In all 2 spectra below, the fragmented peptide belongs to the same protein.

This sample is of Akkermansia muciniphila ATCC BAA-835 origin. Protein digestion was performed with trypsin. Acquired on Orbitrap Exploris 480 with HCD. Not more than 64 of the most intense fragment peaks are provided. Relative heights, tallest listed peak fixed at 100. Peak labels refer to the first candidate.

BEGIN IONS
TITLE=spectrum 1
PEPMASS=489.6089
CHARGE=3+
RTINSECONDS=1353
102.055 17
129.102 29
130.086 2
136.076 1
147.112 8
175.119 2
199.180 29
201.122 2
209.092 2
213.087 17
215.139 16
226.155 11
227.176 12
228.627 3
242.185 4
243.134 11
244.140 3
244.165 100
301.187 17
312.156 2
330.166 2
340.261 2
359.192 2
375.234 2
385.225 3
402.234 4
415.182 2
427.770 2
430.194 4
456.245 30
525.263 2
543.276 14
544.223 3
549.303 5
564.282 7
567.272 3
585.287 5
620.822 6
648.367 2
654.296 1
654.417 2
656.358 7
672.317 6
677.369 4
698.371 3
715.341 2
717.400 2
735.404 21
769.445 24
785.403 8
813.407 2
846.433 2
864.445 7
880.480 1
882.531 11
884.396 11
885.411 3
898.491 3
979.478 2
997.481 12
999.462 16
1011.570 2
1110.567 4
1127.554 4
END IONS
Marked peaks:
147.112 → y(1)
244.165 → y(2)
359.192 → y(3)
456.245 → y(4)
228.627 → y(4)^2
585.287 → y(5)
698.371 → y(6)
999.462 → y(9)
1127.554 → y(10)
564.282 → y(10)^2
620.822 → y(11)^2
677.369 → y(12)^2
227.176 → b(2)
340.261 → b(3)
654.417 → b(6)
769.445 → b(7)
385.225 → b(7)^2
882.531 → b(8)
1011.570 → b(9)
129.102 → y(1)-H2O
130.086 → y(1)-NH3
226.155 → y(2)-H2O
567.272 → y(5)-H2O
199.180 → a(2)
213.087 → PD internal
242.185 → IK internal
415.182 → GEDL internal
430.194 → KGED internal
102.055 → immonium E
Peptide matches:
- LLIKGEDLEPDPK 0.99
Another precursor seems to contribute: LESVFTPGK/2 at m/z 489.27, with b(2) 243.134, y(3) 301.187, b(3) 330.166, y(4) 402.234, y(5) 549.303, y(6) 648.367, y(7) 735.404, y(8) 864.445

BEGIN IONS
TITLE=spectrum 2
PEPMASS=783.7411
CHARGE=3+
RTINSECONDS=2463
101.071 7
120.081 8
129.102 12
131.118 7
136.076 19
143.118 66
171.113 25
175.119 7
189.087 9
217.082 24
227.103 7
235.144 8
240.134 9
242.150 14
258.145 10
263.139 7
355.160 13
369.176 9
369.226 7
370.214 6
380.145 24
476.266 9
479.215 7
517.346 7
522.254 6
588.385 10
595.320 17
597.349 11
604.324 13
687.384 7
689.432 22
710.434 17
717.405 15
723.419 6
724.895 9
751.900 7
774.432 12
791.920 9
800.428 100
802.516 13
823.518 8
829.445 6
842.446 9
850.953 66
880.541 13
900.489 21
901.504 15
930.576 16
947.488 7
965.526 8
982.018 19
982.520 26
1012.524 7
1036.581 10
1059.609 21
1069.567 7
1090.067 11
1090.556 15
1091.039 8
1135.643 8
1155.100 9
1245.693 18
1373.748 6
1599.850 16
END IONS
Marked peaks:
517.346 → y(4)
588.385 → y(5)
689.432 → y(6)
802.516 → y(7)
930.576 → y(8)
1059.609 → y(9)
1245.693 → y(10)
1373.748 → y(11)
687.384 → y(11)^2
751.900 → y(12)^2
1599.850 → y(13)
800.428 → y(13)^2
850.953 → y(14)^2
900.489 → y(15)^2
982.018 → y(16)^2
1090.067 → y(18)^2
171.113 → b(2)
258.145 → b(3)
129.102 → y(1)-H2O
791.920 → y(13)-NH3^2
842.446 → y(14)-NH3^2
240.134 → b(3)-H2O
369.176 → b(4)-H2O
143.118 → a(2)
189.087 → SE-CO internal
217.082 → SE internal
227.103 → PE internal
235.144 → YV-CO internal
242.150 → QL internal
263.139 → YV internal
355.160 → PEQ internal
380.145 → SEY internal
479.215 → SEYV internal
101.071 → immonium Q
136.076 → immonium Y
982.520 → y(16)^2 isotope
Peptide matches:
- GISEYVTPEQWEQLTATLRK 0.99
Another precursor seems to contribute: RIQQALLGLDSDESVKKNSFAILQGLMR/4 at m/z 783.44, with y(1) 175.119, y(4) 476.266, b(5) 597.349, y(5) 604.324, b(6) 710.434, y(6) 717.405, b(7) 823.518, b(8) 880.541

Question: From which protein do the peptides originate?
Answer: Sel1 domain protein repeat-containing protein (Amuc_2163, B2UPU2).

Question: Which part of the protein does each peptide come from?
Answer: GISEYVTPEQWEQLTATLRK (481-500), LLIKGEDLEPDPK (800-812).

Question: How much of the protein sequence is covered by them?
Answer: They cover 33 of 920 residues (4%).